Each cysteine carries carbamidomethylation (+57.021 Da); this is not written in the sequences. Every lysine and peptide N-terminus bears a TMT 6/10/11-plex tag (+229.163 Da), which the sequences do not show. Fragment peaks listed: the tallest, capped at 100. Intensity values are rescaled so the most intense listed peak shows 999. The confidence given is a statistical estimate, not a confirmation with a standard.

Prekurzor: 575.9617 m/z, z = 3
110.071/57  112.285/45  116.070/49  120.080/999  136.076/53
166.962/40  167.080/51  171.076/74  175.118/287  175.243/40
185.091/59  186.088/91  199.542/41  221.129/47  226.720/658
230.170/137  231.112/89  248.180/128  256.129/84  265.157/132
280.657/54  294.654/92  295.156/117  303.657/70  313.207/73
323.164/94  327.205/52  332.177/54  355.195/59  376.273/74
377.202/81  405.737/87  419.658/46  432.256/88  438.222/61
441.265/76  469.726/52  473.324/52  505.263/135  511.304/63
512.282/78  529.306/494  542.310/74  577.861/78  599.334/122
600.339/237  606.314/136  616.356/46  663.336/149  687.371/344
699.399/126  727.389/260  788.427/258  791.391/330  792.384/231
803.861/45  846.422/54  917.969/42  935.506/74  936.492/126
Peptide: M[Oxidation]QTGQFTSAPSAVR
Match confidence: almost certain
Alternative assignments: nothing close
Calculated monoisotopic mass: 1724.8719 Da | Intensity explained: 65% | Neutral mass: 1724.863 Da
Peak labels:
Imm-F	120.080
y5+	529.306
y7+	687.371
b5+	791.391
y1+	175.118
b5-CH4SO+	727.389
y8+	788.427
y6+	600.339
b5+ 13C	792.384
b4+	663.336
cleaved tag	230.170
b3+	606.314
b2+	505.263
y5++	265.157
b4-CH4SO+	599.334
int GQ	186.088
y4+	432.256
int SAP	256.129
b1+	377.202
y5-NH3+	512.282
b2-CH4SO+	441.265
y9+	935.506
b3-CH4SO+	542.310
y5-H2O+	511.304
int PSAV	355.195
int PS	185.091
int PS-H2O	167.080

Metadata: The sample analysed here came from Arabidopsis thaliana. Sample details: material: whole seedlings. Proteins were subjected to digestion with trypsin. Spectra were acquired by HCD fragmentation; the instrument was Q Exactive.